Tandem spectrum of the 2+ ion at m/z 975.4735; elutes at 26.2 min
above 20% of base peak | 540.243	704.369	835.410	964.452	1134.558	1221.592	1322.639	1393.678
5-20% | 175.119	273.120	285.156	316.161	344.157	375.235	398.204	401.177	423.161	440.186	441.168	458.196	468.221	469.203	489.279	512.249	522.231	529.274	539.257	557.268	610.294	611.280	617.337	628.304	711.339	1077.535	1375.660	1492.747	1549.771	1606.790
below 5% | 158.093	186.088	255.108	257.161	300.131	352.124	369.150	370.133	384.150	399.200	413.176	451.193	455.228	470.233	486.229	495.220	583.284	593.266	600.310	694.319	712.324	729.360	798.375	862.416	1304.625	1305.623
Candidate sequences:
#1 ASNAGGVATSGLEMSQNSLR, probability 0.99
Chemical formula: C77H132N26O31S | Calculated monoisotopic mass: 1948.9273 Da | Backbone bonds with an ion: 16 of 19 | Measured neutral mass: 1948.932 Da
Fragment assignments: 1393.678 [y13], 1322.639 [y12], 1221.592 [y11], 1134.558 [y10], 540.243 [b7-NH3], 964.452 [y8], 704.369 [y6], 835.410 [y7], 1606.790 [y16], 273.120 [b3], 557.268 [b7], 529.274 [a7], 344.157 [b4], 611.280 [b8-NH3], 1549.771 [y15], 539.257 [b7-H2O], 458.196 [b6], 1077.535 [y9], 1492.747 [y14], 489.279 [y4], 175.119 [y1], 628.304 [b8], 1375.660 [y13-H2O], 617.337 [y5], 375.235 [y3], 316.161 [a4], 610.294 [b8-H2O], 440.186 [b6-H2O], 401.177 [b5], 285.156 [int(AGGV)], 711.339 [b9-H2O], 712.324 [b9-NH3], 255.108 [b3-H2O], 186.088 [int(NA)], 729.360 [b9], 1305.623 [y12-NH3], 300.131 [int(NAGG)], 1304.625 [y12-H2O], 384.150 [b5-NH3], 600.310 [y5-NH3], 798.375 [b10-H2O], 158.093 [y1-NH3]

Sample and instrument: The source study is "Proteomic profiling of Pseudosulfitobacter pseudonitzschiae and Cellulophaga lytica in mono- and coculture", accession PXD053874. Species listed for the study: Cellulophaga lytica and Pseudosulfitobacter pseudonitzschiae. Digestion was done with trypsin. Spectra from Orbitrap Exploris 480, fragmentation method HCD.